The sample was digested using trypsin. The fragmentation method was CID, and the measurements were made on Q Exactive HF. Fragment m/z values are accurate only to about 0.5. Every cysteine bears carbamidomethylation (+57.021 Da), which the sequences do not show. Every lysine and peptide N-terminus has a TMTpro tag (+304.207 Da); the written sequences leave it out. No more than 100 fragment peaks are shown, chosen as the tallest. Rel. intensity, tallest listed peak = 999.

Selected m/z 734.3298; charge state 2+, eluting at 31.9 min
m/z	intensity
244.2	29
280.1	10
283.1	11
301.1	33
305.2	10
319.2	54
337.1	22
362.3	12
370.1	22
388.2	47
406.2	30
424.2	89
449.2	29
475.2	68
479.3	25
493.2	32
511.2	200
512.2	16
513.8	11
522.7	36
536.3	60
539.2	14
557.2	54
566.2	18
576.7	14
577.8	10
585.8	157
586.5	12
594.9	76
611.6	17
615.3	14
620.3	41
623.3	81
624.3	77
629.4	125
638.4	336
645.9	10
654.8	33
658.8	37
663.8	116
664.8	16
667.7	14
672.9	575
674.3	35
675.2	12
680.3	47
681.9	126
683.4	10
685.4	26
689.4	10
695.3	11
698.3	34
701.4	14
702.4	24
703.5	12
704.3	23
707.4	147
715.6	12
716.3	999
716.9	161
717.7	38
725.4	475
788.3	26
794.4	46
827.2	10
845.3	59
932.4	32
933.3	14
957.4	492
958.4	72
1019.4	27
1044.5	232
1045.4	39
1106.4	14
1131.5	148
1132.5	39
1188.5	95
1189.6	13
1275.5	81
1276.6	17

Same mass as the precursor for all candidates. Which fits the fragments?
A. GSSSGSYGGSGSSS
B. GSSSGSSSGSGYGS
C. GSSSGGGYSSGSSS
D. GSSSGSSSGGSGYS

Candidate C, GSSSGGGYSSGSSS.

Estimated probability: 0.99
Identified fragments:
957.4: b8
725.4: precursor-H2O++
1044.5: b9
511.2: y6
1131.5: b10
1188.5: b11
424.2: y5
623.3: b4
1275.5: b12
958.4: b8 13C
536.3: b3
845.3: y10
680.3: b5
794.4: b7
1045.4: b9 13C
1132.5: b10 13C
674.3: y7
932.4: y11
493.2: y6-H2O
406.2: y5-H2O
449.2: b2
1019.4: y12
788.3: y9
337.1: y4
1276.6: b12 13C
512.2: y6 13C
933.3: y11 13C
1189.6: b11 13C
675.2: y7 13C
280.1: y3